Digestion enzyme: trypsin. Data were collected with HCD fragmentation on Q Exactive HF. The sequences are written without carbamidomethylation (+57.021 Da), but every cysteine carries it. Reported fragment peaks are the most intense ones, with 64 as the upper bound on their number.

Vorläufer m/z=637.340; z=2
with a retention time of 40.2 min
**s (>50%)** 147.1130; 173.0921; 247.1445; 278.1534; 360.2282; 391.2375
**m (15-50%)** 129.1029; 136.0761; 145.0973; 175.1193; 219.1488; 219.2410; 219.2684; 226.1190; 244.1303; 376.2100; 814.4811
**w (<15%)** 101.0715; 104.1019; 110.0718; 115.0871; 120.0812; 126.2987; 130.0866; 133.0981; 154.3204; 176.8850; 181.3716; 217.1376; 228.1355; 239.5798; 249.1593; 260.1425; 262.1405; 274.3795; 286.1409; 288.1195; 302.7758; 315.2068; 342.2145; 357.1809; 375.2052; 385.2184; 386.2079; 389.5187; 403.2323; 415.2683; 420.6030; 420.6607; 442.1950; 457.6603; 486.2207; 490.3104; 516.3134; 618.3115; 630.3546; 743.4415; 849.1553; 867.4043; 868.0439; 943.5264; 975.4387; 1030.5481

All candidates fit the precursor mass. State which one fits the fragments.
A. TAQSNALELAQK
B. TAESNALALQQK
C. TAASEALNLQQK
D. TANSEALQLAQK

The answer is C. Series b and y, matched ions: 2 for A, 4 for B, 10 for C and 2 for D.

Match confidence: confident, 99%
Fragment matches: 101.0715 [immonium Q]; 129.1029 [y1-H2O]; 130.0866 [y1-NH3]; 145.0973 [a2]; 147.1130 [y1]; 173.0921 [b2]; 226.1190 [b3-H2O]; 244.1303 [b3]; 288.1195 [internal ASE]; 385.2184 [y3-H2O]; 386.2079 [y3-NH3]; 403.2323 [y3]; 442.1950 [b5-H2O]; 516.3134 [y4]; 630.3546 [y5]; 743.4415 [y6]; 814.4811 [y7]; 943.5264 [y8]; 1030.5481 [y9]